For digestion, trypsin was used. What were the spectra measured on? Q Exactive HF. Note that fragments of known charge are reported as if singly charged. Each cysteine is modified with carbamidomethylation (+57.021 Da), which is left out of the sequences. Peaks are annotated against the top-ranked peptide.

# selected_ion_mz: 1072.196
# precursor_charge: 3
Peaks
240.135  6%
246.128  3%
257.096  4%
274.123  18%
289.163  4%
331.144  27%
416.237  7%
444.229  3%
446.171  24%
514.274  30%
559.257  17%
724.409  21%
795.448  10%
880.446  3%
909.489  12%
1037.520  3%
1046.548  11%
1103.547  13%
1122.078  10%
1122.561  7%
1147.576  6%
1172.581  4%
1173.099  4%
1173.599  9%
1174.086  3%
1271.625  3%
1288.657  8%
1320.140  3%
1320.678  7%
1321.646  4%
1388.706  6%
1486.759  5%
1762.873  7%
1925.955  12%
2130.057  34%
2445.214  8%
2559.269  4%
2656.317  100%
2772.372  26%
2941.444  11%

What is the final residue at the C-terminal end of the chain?
Arginine (R).

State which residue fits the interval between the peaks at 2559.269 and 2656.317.
Observed difference: 97.048. Matching residue: proline (P). Residue mass: 97.053.

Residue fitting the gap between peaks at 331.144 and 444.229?
They sit 113.085 apart, and that matches leucine or isoleucine (L/I) (residue mass 113.084).

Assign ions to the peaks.
a(2) = 246.128, b(2) = 274.123, y(3) = 289.163, b(3) = 331.144, b(4) = 444.229, internal CGLD = 446.171, y(5) = 514.274, b(5) = 559.257, y(7) = 724.409, y(8) = 795.448, y(9) = 909.489, y(10) = 1046.548, y(20)++ = 1122.078, y(21)++ = 1172.581, b(12)-H2O = 1271.625, y(12) = 1288.657, y(24)-NH3++ = 1320.140, y(14) = 1486.759, y(16) = 1762.873, y(17) = 1925.955, y(19) = 2130.057, y(22) = 2445.214, y(23) = 2559.269, y(24) = 2656.317, y(27) = 2941.444

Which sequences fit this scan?
* ICGLDPNTTLGFYFEVVNQHNAPIPQGGR (99%)

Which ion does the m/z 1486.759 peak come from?
It is y(14) at m/z 1486.759: the last 14 residues (VVNQHNAPIPQGGR), charge 1+.

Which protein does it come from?
Protein transport protein Sec23A (sec23a, Q7SZE5), residues 448 to 476.